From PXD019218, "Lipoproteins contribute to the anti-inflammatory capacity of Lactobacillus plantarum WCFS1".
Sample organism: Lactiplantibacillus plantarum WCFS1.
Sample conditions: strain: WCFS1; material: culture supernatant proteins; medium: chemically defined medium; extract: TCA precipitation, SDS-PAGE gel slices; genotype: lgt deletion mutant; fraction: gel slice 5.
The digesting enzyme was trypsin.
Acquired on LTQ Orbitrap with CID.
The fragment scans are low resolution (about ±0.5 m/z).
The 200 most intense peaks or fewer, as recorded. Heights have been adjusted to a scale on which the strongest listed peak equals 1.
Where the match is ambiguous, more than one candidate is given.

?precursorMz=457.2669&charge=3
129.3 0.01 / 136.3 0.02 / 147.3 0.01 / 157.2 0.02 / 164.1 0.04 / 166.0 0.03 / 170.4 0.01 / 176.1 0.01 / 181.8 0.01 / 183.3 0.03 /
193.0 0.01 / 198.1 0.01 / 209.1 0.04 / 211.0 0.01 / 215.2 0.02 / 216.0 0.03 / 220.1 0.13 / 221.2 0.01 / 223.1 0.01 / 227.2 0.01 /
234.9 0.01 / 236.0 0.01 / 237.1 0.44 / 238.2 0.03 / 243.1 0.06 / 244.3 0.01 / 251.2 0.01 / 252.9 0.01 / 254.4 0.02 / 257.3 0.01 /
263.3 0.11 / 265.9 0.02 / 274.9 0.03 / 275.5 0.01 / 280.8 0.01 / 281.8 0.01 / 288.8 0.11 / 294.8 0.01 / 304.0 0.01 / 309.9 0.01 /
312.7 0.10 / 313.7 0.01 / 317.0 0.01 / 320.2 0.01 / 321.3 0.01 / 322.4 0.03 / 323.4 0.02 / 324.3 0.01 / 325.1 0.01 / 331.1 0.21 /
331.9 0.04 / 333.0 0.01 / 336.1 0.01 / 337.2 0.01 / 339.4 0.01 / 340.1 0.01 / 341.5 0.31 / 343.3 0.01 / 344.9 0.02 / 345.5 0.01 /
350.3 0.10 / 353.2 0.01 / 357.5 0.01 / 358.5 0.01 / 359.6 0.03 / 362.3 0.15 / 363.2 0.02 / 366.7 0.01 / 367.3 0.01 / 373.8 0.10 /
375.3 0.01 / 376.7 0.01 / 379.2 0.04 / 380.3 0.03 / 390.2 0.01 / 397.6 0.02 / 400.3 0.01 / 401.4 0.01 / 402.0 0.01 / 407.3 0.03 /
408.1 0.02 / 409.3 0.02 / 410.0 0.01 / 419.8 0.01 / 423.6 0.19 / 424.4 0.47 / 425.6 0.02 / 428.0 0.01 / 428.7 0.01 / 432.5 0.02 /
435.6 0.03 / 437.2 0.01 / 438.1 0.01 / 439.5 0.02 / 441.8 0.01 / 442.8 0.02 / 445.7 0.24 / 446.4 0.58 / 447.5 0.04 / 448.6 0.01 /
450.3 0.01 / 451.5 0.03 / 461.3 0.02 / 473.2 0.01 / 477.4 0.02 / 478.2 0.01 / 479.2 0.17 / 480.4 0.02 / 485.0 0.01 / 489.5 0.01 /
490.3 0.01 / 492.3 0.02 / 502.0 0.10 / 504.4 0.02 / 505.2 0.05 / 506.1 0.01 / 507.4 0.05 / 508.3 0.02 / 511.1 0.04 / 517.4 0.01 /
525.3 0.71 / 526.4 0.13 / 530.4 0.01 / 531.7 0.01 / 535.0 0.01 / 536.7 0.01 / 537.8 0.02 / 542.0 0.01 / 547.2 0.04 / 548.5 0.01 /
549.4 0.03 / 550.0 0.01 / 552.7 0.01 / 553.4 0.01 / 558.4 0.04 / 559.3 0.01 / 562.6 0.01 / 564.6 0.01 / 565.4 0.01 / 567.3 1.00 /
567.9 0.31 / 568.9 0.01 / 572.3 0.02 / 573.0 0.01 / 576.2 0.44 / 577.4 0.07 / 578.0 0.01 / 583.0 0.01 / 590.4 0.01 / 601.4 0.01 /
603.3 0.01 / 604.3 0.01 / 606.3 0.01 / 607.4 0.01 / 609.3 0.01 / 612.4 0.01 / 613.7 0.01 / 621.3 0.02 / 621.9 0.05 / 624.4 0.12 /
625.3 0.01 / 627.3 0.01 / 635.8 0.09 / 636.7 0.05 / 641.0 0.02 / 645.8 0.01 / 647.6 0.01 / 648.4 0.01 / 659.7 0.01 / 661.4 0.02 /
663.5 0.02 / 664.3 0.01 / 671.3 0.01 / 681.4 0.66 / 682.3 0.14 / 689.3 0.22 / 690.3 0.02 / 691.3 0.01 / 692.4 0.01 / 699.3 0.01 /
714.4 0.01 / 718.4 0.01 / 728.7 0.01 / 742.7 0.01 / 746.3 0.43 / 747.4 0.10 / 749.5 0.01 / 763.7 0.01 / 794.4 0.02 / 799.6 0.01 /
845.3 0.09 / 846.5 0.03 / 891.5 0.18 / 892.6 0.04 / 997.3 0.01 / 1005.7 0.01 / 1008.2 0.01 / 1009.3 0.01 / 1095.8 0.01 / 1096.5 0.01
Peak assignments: 362.3 -> y3, 525.3 -> y4, 263.3 -> y4++, 624.4 -> y5, 312.7 -> y5++, 681.4 -> y6, 341.5 -> y6++, 891.5 -> y8, 446.4 -> y8++, 567.3 -> y10++, 635.8 -> y11++, 424.4 -> y11+++, 237.1 -> b2, 350.3 -> b3, 479.2 -> b4, 576.2 -> b5, 288.8 -> b5++, 689.3 -> b6, 746.3 -> b7, 373.8 -> b7++, 845.3 -> b8, 423.6 -> b8++, 502.0 -> y9-H2O++, 220.1 -> b2-NH3, 209.1 -> a2, 363.2 -> y3 iso1, 480.4 -> b4 iso1, 526.4 -> y4 iso1, 577.4 -> b5 iso1, 625.3 -> y5 iso1, 682.3 -> y6 iso1, 690.3 -> b6 iso1, 747.4 -> b7 iso1, 846.5 -> b8 iso1, 892.6 -> y8 iso1
Candidates:
1. VHLEPIGVYSKK (99%)
PTMs: none
Monoisotopic mass: 1368.7765 Da
Precursor mass error: +1.7 ppm
Share of listed intensity explained: 72%
Bond coverage: 9 of 11
Species: Lactiplantibacillus plantarum
Observed mass: 1368.779 Da
Order not fixed by the main ion series: S10-K12